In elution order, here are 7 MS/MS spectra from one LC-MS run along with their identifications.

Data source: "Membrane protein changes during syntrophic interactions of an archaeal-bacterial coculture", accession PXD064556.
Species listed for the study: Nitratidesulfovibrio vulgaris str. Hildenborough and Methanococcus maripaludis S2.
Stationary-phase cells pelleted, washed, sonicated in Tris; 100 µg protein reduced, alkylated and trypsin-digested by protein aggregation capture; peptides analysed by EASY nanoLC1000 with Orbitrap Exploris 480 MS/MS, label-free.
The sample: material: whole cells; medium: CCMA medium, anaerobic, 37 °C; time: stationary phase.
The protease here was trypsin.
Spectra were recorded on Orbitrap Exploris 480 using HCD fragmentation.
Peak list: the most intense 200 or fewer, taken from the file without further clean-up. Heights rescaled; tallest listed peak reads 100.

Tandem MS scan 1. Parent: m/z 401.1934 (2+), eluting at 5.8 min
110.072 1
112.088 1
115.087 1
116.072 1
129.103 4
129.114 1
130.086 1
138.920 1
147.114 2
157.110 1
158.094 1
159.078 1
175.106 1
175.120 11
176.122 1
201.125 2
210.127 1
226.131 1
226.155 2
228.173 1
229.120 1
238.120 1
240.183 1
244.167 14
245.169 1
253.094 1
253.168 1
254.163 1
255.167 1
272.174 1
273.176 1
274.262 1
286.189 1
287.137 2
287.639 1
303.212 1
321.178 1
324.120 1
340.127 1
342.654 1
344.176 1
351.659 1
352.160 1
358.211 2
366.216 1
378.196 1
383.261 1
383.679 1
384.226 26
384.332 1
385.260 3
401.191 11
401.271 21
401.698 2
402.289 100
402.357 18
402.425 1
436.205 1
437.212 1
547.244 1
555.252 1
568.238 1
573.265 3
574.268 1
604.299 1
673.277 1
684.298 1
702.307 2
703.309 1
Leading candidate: VEHDSSK (confident, 99%)
Chemical formula: C32H52N10O14 | Backbone bonds with an ion: 6 of 6 | Protein's organism: Nitratidesulfovibrio vulgaris | Neutral mass: 800.372 Da
Marked peaks: H immonium (110.072); y1-H2O (129.103); y1-NH3 (130.086); y1 (147.114); a2 (201.125); b2 (229.120); y5++ (287.137); y5++ isotope (287.639); y3 (321.178); y6-H2O++ (342.654); y6++ (351.659); precursor++ (401.191); y4 (436.205); y4 isotope (437.212); y5-H2O (555.252); b5 (568.238); y5 (573.265); y5 isotope (574.268); y6-H2O (684.298); y6 (702.307); y6 isotope (703.309)

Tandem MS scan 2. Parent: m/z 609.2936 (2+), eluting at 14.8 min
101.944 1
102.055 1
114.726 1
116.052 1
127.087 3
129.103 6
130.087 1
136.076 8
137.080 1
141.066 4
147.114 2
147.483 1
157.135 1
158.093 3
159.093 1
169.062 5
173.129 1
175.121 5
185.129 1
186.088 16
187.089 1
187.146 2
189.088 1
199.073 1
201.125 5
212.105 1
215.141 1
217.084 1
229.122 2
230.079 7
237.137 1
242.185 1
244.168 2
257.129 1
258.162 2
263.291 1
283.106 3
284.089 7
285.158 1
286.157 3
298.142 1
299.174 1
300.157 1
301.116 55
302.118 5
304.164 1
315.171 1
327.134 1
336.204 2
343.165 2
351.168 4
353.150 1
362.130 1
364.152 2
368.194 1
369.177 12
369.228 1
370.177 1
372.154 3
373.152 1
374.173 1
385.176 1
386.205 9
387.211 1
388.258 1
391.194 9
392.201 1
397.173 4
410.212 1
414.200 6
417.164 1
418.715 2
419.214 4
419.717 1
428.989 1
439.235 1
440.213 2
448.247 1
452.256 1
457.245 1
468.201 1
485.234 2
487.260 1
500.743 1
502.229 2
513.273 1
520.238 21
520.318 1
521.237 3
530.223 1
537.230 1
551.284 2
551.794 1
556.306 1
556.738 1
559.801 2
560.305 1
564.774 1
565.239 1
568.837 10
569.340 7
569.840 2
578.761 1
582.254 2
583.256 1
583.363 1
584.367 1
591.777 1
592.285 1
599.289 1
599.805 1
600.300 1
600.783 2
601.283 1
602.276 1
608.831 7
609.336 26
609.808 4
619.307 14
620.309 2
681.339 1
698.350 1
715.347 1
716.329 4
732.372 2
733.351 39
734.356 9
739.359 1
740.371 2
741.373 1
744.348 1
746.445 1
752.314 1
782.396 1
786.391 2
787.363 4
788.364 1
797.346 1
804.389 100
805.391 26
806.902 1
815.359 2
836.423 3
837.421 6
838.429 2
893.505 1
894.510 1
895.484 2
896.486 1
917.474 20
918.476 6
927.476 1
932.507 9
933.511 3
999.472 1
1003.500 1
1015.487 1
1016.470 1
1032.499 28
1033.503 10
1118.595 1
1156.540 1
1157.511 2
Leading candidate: ANDIANVESER (confident, 99%)
Chemical formula: C48H80N16O21 | Backbone bonds with an ion: 9 of 10 | Protein's organism: Methanococcus maripaludis | Neutral mass: 1216.573 Da
Marked peaks: E immonium (102.055); int. IA-CO (157.135); a2 (158.093); b2-NH3 (169.062); y1 (175.121); int. IA (185.129); b2 (186.088); b2 isotope (187.089); int. ES-CO (189.088); int. ES-H2O (199.073); int. ES (217.084); int. ND (230.079); b3-H2O (283.106); b3-NH3 (284.089); int. ANV (285.158); int. IAN (299.174); int. DIA (300.157); b3 (301.116); b3 isotope (302.118); y2 (304.164); int. NDI (343.165); a4 (386.205); a4 isotope (387.211); y3 (391.194); y3 isotope (392.201); b4-NH3 (397.173); b4 (414.200); a5 (457.245); b5 (485.234); y4-H2O (502.229); y4 (520.238); y4 isotope (521.237); y10-H2O++ (564.774); b6-NH3 (582.254); b6-NH3 isotope (583.256); precursor-NH3++ (600.783); precursor-NH3++ isotope (601.283); y5-NH3 (602.276); y5 (619.307); y5 isotope (620.309); b7 (698.350); y6-H2O (715.347); y6-NH3 (716.329); y6 (733.351); y6 isotope (734.356); y7-NH3 (787.363); y7-NH3 isotope (788.364); y7 (804.389); y7 isotope (805.391); y8 (917.474); y8 isotope (918.476); y9 (1032.499); y9 isotope (1033.503)

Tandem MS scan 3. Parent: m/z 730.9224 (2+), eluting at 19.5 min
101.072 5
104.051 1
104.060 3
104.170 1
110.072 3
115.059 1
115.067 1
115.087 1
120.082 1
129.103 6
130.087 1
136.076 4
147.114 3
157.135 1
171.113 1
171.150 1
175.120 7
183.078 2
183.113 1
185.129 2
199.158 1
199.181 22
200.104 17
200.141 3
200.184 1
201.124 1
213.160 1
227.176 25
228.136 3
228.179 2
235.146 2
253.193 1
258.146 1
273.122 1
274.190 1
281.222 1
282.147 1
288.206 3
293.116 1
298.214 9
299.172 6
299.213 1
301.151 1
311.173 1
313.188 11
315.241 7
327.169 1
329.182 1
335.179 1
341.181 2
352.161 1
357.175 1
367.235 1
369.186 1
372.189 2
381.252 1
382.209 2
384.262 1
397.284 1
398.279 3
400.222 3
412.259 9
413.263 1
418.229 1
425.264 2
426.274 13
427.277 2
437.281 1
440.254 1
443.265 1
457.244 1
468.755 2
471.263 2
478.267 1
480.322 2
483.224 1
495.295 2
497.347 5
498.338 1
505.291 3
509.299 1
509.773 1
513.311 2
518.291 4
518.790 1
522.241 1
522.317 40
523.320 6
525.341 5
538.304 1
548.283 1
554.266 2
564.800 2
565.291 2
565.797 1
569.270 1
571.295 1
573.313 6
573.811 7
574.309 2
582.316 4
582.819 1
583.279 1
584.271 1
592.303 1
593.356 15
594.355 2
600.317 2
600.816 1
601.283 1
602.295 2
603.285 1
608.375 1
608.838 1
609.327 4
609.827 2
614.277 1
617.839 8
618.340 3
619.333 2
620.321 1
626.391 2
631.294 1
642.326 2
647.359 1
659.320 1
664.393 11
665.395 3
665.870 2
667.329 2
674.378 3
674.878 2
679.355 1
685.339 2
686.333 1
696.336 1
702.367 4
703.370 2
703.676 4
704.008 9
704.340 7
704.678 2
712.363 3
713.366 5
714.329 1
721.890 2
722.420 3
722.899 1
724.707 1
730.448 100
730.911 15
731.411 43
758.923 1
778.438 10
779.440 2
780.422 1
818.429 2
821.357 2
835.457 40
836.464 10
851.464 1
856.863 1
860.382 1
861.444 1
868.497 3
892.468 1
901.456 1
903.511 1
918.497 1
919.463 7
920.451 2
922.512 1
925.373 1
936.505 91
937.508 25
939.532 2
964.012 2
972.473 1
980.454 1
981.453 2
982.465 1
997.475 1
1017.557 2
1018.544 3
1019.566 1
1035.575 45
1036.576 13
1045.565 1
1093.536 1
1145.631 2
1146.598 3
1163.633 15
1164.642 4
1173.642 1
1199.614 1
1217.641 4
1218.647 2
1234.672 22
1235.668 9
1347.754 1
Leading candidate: ILAQVTGNAAPHLR (confident, 99%)
Chemical formula: C64H109N21O18 | Backbone bonds with an ion: 13 of 13 | Protein's organism: Nitratidesulfovibrio vulgaris | Neutral mass: 1459.830 Da
Marked peaks: Q immonium (101.072); H immonium (110.072); int. LA-CO (157.135); y1 (175.120); int. VT-H2O (183.113); int. LA (185.129); a2 (199.181); int. AQ (200.104); int. QV-CO (200.141); a2 isotope (200.184); int. VT (201.124); b2 (227.176); int. QV (228.136); b2 isotope (228.179); int. VTG (258.146); int. TGN (273.122); y2 (288.206); b3 (298.214); int. AQV (299.172); int. QVT-H2O (311.173); int. LAQ (313.188); int. QVT (329.182); int. VTGN (372.189); a4 (398.279); int. AQVT (400.222); int. LAQV (412.259); int. LAQV isotope (413.263); y8++ (418.229); y3 (425.264); b4 (426.274); b4 isotope (427.277); y9++ (468.755); a5 (497.347); y4-NH3 (505.291); y10-NH3++ (509.773); y10++ (518.291); y10++ isotope (518.790); y4 (522.317); y4 isotope (523.320); b5 (525.341); y11-H2O++ (573.313); y11-NH3++ (573.811); y11-NH3++ isotope (574.309); y11++ (582.316); y11++ isotope (582.819); y5 (593.356); y5 isotope (594.355); b6-H2O (608.375); y12-H2O++ (608.838); y12-NH3++ (609.327); y12-NH3++ isotope (609.827); y12++ (617.839); y12++ isotope (618.340); b6 (626.391); y6-NH3 (647.359); y6 (664.393); y6 isotope (665.395); y13-NH3++ (665.870); y13++ (674.378); y13++ isotope (674.878); y7 (778.438); y7 isotope (779.440); b8-NH3 (780.422); y8-NH3 (818.429); y8 (835.457); y8 isotope (836.464); b9-NH3 (851.464); b9 (868.497); y9-H2O (918.497); b10-NH3 (922.512); y9 (936.505); y9 isotope (937.508); b10 (939.532); y10-H2O (1017.557); y10-NH3 (1018.544); b11-NH3 (1019.566); y10 (1035.575); y10 isotope (1036.576); y11-H2O (1145.631); y11-NH3 (1146.598); y11 (1163.633); y11 isotope (1164.642); b12 (1173.642); y12-NH3 (1217.641); y12-NH3 isotope (1218.647); y12 (1234.672); y12 isotope (1235.668); y13 (1347.754)

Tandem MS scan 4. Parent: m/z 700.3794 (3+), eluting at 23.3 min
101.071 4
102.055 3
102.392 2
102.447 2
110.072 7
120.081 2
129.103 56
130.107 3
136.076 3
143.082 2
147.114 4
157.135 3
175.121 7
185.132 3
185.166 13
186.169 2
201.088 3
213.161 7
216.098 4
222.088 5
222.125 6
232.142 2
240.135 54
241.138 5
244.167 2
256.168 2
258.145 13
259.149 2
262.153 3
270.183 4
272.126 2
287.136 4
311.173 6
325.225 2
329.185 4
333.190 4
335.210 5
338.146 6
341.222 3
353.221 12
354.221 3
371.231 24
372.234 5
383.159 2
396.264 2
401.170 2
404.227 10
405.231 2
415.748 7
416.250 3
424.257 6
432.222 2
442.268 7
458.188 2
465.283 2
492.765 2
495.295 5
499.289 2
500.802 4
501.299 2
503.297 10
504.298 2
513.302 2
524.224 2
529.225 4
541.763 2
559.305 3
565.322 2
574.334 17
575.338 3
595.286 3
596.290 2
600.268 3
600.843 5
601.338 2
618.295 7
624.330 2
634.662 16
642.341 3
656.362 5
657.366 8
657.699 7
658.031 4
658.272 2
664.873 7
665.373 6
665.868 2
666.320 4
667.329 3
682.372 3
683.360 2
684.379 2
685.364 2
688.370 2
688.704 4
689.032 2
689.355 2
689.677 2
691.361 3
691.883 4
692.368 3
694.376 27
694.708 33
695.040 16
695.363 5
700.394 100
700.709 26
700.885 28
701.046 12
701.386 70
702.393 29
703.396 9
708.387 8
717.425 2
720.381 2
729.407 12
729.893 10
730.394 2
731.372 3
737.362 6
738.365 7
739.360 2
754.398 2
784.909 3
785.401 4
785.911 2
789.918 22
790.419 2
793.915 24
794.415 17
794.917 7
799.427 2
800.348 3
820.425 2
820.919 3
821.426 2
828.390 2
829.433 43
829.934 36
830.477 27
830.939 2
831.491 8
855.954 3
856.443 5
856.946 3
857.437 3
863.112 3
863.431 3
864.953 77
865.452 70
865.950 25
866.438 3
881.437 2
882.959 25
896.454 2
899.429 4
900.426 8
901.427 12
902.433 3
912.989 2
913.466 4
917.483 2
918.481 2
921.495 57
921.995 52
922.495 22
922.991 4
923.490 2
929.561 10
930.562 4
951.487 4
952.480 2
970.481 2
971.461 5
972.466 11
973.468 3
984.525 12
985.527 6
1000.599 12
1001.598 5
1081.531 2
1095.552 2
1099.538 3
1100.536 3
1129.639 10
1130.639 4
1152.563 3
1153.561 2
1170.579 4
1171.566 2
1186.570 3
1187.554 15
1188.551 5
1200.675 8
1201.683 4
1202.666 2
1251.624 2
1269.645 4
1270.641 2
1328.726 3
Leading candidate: EKIAAEEQAEAVKQAVAASR (confident, 99%)
Chemical formula: C88H151N27O32 | Backbone bonds with an ion: 17 of 19 | Protein's organism: Nitratidesulfovibrio vulgaris | Neutral mass: 2098.116 Da
Marked peaks: Q immonium (101.071); a1 (102.055); int. AA (143.082); int. IA-CO (157.135); y1 (175.121); int. IA (185.132); int. AE (201.088); b2-H2O (240.135); b2-H2O isotope (241.138); int. IAA (256.168); b2 (258.145); b2 isotope (259.149); y2 (262.153); int. AAE (272.126); int. VAAS (329.185); y3 (333.190); b3-H2O (353.221); b3-H2O isotope (354.221); b3 (371.231); b3 isotope (372.234); int. AAEE (401.170); y4 (404.227); y4 isotope (405.231); y8++ (415.748); y8++ isotope (416.250); b4-H2O (424.257); b4 (442.268); int. AEEQ (458.188); y9++ (465.283); b5-H2O (495.295); y10++ (500.802); y10++ isotope (501.299); y5 (503.297); y5 isotope (504.298); b5 (513.302); b10-NH3++ (541.763); y11++ (565.322); y6 (574.334); y6 isotope (575.338); y12++ (600.843); y13-NH3++ (656.362); y19+++ (657.366); y19+++ isotope (657.699); y19+++ 2nd isotope (658.031); y13++ (664.873); y13++ isotope (665.373); y7-H2O (684.379); y7-NH3 (685.364); precursor-H2O+++ (694.376); precursor-H2O+++ isotope (694.708); precursor-H2O+++ 2nd isotope (695.040); y14-H2O++ (720.381); b14-H2O++ (754.398); y15-H2O++ (784.909); y15-NH3++ (785.401); b15-H2O++ (789.918); b15-H2O++ isotope (790.419); y15++ (793.915); y15++ isotope (794.415); y15++ 2nd isotope (794.917); y16-H2O++ (820.425); y16-NH3++ (820.919); y16-NH3++ isotope (821.426); y16++ (829.433); y16++ isotope (829.934); y17-H2O++ (855.954); y17-NH3++ (856.443); y17-NH3++ isotope (856.946); y17++ (864.953); y17++ isotope (865.452); y17++ 2nd isotope (865.950); b8-H2O (881.437); y18-NH3++ (912.989); y18++ (921.495); y18++ isotope (921.995); y18++ 2nd isotope (922.495); y18++ 3rd isotope (922.991); y9 (929.561); y9 isotope (930.562); b9 (970.481); y10 (1000.599); y10 isotope (1001.598); b10-H2O (1081.531); b10 (1099.538); b10 isotope (1100.536); y11 (1129.639); y11 isotope (1130.639); b11-H2O (1152.563); b11-H2O isotope (1153.561); b11 (1170.579); y12 (1200.675); y12 isotope (1201.683); b12-H2O (1251.624); b12 (1269.645); b12 isotope (1270.641); y13 (1328.726)
Likely also present: VISQAYAAYAEGR (2+), giving b2 (213.161); y2 (232.142); y4 (432.222); b5 (499.289); y5 (595.286); y7 (737.362); y8 (900.426); y9 (971.461)

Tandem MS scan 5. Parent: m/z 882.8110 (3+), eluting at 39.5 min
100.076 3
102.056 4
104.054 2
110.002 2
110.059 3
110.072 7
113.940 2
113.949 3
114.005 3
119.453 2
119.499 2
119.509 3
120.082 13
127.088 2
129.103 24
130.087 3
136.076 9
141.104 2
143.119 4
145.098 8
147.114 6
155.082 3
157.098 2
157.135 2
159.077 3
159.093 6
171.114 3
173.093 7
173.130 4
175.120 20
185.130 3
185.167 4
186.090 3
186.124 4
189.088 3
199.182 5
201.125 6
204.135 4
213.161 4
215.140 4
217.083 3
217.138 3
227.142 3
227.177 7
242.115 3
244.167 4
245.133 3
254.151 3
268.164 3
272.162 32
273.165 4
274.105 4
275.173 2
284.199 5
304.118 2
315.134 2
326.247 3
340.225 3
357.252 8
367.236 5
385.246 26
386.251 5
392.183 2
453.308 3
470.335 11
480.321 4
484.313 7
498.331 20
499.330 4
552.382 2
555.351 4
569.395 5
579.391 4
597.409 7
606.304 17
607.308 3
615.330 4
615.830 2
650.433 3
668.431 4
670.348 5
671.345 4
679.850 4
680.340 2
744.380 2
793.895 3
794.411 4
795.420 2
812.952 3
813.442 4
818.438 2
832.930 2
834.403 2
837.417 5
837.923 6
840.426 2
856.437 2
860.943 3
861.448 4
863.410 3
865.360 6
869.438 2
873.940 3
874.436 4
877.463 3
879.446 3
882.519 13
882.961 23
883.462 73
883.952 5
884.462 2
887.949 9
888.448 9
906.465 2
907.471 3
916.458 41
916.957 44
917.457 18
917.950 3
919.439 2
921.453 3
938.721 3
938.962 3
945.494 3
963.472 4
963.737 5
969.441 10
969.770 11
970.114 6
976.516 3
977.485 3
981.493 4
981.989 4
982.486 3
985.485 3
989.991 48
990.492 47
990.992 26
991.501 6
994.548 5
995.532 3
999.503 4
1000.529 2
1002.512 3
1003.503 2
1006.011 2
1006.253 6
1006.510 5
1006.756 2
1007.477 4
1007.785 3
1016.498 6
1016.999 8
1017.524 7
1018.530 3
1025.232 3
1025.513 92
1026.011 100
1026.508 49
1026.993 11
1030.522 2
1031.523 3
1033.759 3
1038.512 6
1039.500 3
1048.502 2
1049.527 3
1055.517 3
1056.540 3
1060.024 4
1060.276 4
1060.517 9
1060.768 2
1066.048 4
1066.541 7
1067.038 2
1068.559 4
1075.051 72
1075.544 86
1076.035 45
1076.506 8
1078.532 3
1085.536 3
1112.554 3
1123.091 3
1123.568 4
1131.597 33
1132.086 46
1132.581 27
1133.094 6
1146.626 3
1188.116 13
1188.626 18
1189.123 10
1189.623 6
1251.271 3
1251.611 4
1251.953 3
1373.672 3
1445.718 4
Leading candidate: TGILLVAFGTSVEEARPALDKMGDR (confident, 99%)
Chemical formula: C115H192N32O37S | Backbone bonds with an ion: 17 of 24 | Protein's organism: Nitratidesulfovibrio vulgaris | Neutral mass: 2645.411 Da
Marked peaks: E immonium (102.056); M immonium (104.054); F immonium (120.082); int. GI-CO (143.119); int. AL-CO (157.135); b2 (159.077); int. GI (171.114); y1 (175.120); int. AL (185.130); int. LV-CO (185.167); int. TS (189.088); int. IL-CO (199.182); int. LV (213.161); int. IL (227.177); a3 (244.167); b3-H2O (254.151); b3 (272.162); b3 isotope (273.165); int. GIL (284.199); int. LLV (326.247); a4 (357.252); b4-H2O (367.236); b4 (385.246); b4 isotope (386.251); a5 (470.335); b5-H2O (480.321); b5 (498.331); b5 isotope (499.330); b6-H2O (579.391); b6 (597.409); y5 (606.304); y5 isotope (607.308); y11++ (615.330); y11++ isotope (615.830); b7-H2O (650.433); b7 (668.431); y12++ (679.850); y13++ (744.380); y14++ (793.895); y7 (834.403); y15++ (837.417); y15++ isotope (837.923); y16-NH3++ (879.446); y16++ (887.949); y16++ isotope (888.448); y17++ (916.458); y17++ isotope (916.957); y17++ 2nd isotope (917.457); y18-NH3++ (981.493); y18-NH3++ isotope (981.989); y18-NH3++ 2nd isotope (982.486); y9-NH3 (985.485); y18++ (989.991); y18++ isotope (990.492); y18++ 2nd isotope (990.992); y18++ 3rd isotope (991.501); y9 (1002.512); y19-H2O++ (1016.498); y19-H2O++ isotope (1016.999); y19++ (1025.513); y19++ isotope (1026.011); y19++ 2nd isotope (1026.508); y20-H2O++ (1066.048); y20-NH3++ (1066.541); y20-NH3++ isotope (1067.038); y20++ (1075.051); y20++ isotope (1075.544); y21-NH3++ (1123.091); y21++ (1131.597); y22++ (1188.116); y22++ isotope (1188.626); y22++ 2nd isotope (1189.123); y22++ 3rd isotope (1189.623)

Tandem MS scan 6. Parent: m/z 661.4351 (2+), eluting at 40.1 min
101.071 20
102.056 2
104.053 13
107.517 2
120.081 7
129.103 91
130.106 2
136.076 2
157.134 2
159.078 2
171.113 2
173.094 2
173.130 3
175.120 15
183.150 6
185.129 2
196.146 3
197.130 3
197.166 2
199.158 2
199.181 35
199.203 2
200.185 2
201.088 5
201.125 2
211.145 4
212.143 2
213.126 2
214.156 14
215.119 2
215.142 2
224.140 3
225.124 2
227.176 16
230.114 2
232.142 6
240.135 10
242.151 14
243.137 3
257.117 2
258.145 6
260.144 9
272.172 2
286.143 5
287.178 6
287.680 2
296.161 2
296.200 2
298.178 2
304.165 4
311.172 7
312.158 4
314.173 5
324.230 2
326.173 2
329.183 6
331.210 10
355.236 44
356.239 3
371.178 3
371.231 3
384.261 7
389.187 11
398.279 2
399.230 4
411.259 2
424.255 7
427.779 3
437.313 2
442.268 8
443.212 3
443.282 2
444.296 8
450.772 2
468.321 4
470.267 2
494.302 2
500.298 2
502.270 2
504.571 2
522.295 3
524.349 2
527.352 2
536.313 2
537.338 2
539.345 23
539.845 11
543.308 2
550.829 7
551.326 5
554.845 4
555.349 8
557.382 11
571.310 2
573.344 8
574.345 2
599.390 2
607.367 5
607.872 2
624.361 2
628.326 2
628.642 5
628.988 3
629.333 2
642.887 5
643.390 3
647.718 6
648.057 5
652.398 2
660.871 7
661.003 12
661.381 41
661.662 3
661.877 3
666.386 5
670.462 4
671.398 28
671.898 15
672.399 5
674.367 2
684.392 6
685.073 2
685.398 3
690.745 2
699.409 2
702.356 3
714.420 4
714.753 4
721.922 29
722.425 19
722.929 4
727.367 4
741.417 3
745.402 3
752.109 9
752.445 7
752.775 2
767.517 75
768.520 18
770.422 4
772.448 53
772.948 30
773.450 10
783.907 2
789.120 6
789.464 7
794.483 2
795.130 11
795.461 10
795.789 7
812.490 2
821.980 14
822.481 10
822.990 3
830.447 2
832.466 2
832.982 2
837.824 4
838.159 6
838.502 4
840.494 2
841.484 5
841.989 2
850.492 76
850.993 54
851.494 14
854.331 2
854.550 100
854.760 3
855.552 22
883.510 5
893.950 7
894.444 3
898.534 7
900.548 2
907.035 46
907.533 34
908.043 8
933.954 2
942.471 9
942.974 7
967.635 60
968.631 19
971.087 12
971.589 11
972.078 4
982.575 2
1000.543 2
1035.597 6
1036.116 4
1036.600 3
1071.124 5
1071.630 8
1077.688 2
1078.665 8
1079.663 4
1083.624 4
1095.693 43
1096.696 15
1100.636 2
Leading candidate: LIQISPILIVGR (confident, 99%)
Chemical formula: C62H112N16O15 | Backbone bonds with an ion: 10 of 11 | Protein's organism: Methanococcus maripaludis | Neutral mass: 1320.856 Da
Marked peaks: Q immonium (101.071); y1 (175.120); a2 (199.181); a2 isotope (200.185); b2 (227.176); y2 (232.142); int. ISP (298.178); int. QIS-H2O (311.172); int. PIL (324.230); int. QIS (329.183); y3 (331.210); b3 (355.236); b3 isotope (356.239); y7++ (384.261); int. ISPI (411.259); y8++ (427.779); int. PILI (437.313); int. IQIS (442.268); y4 (444.296); b4 (468.321); b5-H2O (537.338); y10-H2O++ (539.345); y10-H2O++ isotope (539.845); b5 (555.349); y5 (557.382); b6 (652.398); y6 (670.462); y7 (767.517); y7 isotope (768.520); y8 (854.550); y8 isotope (855.552); y9 (967.635); y9 isotope (968.631); y10-H2O (1077.688); y10-NH3 (1078.665); y10-NH3 isotope (1079.663); y10 (1095.693); y10 isotope (1096.696)
Likely also present: MKELAEKLGVTTGALTVLVDRLER (4+), giving b2 (260.144); y2 (304.165); b3 (389.187); b4 (502.270); b6 (702.356); b7 (830.447)

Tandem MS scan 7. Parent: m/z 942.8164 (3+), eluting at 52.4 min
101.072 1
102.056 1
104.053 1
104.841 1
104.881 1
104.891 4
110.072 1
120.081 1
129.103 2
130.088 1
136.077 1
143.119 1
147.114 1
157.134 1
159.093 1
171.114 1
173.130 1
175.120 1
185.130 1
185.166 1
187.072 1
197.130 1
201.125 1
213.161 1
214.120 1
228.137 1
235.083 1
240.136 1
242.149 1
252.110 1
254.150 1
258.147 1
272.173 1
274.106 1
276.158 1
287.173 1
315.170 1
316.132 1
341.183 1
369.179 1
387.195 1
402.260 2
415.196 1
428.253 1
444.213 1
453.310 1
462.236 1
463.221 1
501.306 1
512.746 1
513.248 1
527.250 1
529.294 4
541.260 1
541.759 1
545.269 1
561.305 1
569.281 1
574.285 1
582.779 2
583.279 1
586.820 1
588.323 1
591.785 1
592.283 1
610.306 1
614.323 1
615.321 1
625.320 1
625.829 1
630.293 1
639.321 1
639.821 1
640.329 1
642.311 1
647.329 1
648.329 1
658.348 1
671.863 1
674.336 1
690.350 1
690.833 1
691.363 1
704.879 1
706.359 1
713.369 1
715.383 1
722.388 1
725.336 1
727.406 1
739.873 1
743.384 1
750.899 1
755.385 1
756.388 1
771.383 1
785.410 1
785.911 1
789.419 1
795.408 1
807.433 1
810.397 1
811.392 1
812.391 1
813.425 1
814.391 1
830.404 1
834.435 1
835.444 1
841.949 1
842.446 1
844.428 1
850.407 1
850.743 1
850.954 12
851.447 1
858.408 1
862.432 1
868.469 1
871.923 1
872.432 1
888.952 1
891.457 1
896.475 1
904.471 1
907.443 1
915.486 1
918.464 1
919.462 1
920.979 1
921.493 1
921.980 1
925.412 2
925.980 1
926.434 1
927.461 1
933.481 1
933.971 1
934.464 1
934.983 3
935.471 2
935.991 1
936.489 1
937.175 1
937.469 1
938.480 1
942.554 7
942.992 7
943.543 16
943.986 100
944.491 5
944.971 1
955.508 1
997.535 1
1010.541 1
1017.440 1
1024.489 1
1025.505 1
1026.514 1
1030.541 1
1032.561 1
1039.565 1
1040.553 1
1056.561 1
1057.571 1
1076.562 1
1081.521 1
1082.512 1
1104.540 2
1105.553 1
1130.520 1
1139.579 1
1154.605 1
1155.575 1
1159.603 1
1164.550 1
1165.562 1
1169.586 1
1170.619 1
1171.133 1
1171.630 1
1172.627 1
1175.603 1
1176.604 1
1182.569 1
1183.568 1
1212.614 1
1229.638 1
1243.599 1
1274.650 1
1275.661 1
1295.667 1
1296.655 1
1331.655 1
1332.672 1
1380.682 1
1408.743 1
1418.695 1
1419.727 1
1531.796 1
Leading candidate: NHPLNAYDVGTLLSGGIWEVEVWEK (confident, 99%)
Chemical formula: C130H192N32O39 | Backbone bonds with an ion: 19 of 24 | Protein's organism: Nitratidesulfovibrio vulgaris | Neutral mass: 2825.427 Da
Marked peaks: E immonium (102.056); H immonium (110.072); y1-H2O (129.103); y1-NH3 (130.088); Y immonium (136.077); y1 (147.114); W immonium (159.093); int. GGI (228.137); b2-NH3 (235.083); b2 (252.110); y2-H2O (258.147); y2 (276.158); int. LSGG (315.170); y3 (462.236); b8++ (463.221); b9++ (512.746); b9++ isotope (513.248); b10++ (541.260); b10++ isotope (541.759); y4 (561.305); b11-H2O++ (582.779); b11-H2O++ isotope (583.279); b11++ (591.785); b11++ isotope (592.283); b6-NH3 (630.293); b12-H2O++ (639.321); b12-H2O++ isotope (639.821); b6 (647.329); y5 (690.350); b13++ (704.879); b14-NH3++ (739.873); y6 (789.419); b7 (810.397); y7 (918.464); y7 isotope (919.462); b8 (925.412); b9 (1024.489); b10 (1081.521); y8 (1104.540); b11-H2O (1164.550); b11-H2O isotope (1165.562); b11 (1182.569); b11 isotope (1183.568); y10 (1274.650); y10 isotope (1275.661); b12 (1295.667); y11 (1331.655); b13 (1408.743); y12 (1418.695); y13 (1531.796)